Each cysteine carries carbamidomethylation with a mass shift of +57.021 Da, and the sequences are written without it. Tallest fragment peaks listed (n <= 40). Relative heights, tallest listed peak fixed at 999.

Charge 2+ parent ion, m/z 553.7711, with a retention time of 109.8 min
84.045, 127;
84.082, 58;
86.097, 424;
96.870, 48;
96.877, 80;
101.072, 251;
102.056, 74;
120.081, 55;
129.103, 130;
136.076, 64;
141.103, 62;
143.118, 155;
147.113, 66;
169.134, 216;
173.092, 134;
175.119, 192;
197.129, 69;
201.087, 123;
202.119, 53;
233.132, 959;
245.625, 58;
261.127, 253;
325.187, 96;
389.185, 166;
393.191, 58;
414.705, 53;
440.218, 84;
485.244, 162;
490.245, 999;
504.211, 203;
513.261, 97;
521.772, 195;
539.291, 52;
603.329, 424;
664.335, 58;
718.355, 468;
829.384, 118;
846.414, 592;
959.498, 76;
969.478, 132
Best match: M[+15.9949]LQDIPSMR
Confidence: 99%
Modified residues: oxidation on M1 | Measured neutral mass: 1105.528 Da | Order not fixed by the main ion series: S7-M8
Peak identities:
175.12,y1
393.19,y3
490.25,y4
245.63,y4++
603.33,y5
718.36,y6
846.41,y7
959.50,y8
261.13,b2
389.19,b3
504.21,b4
829.38,y7-NH3
414.71,y7-H2O++
197.13,b2-CH4SO
325.19,b3-CH4SO
233.13,a2
521.77,prec-CH4SO++
84.05,immonium Q-NH3
86.10,immonium L/I
101.07,immonium Q

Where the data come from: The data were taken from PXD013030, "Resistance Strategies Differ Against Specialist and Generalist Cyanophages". The protease here was trypsin. Fragmentation was carried out by HCD, with Q Exactive as the instrument.